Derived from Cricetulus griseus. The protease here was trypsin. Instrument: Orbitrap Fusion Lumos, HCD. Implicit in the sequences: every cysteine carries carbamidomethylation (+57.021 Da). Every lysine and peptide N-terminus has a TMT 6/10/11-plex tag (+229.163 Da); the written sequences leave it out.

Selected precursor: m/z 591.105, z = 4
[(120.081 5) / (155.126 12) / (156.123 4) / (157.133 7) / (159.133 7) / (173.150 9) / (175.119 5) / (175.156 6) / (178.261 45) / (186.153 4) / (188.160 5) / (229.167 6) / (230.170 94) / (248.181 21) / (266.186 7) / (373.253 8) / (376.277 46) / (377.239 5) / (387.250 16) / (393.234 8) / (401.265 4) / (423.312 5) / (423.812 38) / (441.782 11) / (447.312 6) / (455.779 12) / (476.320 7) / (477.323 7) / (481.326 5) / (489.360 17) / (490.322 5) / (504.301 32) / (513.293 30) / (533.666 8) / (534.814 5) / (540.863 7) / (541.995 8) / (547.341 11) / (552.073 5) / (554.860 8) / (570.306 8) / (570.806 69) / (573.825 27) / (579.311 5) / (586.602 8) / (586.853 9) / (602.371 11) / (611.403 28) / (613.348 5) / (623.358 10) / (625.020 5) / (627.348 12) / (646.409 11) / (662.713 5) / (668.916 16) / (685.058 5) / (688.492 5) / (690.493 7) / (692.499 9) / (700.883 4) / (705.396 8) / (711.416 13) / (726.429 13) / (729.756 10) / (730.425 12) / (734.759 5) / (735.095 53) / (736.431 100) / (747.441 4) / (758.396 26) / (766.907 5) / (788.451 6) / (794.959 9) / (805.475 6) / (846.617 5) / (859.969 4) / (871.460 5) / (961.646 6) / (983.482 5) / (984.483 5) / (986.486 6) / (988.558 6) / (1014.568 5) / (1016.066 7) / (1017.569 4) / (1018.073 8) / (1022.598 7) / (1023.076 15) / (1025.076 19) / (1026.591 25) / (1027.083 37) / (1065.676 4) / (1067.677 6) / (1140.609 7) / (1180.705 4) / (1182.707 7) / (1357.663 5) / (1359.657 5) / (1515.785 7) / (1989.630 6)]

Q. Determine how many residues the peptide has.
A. A total of 12 residues.

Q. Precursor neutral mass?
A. (m/z − 1.00728) × 4 = 2360.391 Da.

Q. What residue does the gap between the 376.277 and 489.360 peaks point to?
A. The step is 113.083; leucine or isoleucine (L/I) has residue mass 113.084 and matches it.

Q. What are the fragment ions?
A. y1 +K at 376.277; y2 +L at 489.360; y3 +K at 846.617; y3^2 at 423.812; y4 +D at 961.646; y4^2 at 481.326; y5^2 +F at 554.860; y6^2 +I at 611.403; y7^2 +D at 668.916; y8^2 +D at 726.429; y9^2 +H at 794.959; b3^2 +GKE at 387.250; b4^2 +H at 455.779; b5^2 +D at 513.293; b6 +D at 1140.609; b6^2 at 570.806; b7^2 +I at 627.348; b8^2 +F at 700.883; b9 +D at 1515.785; b9^2 at 758.396; b10^3 +K at 625.020; b11^3 +L at 662.713; p-H2O^4 at 586.602; p-NH3^4 at 586.853; imm F at 120.081; whole tag at 230.170

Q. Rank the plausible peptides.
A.
- GKEHDDIFDKLK [0.99]

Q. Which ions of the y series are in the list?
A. y1, y2, y3, y4, y5, y6, y7, y8 and y9.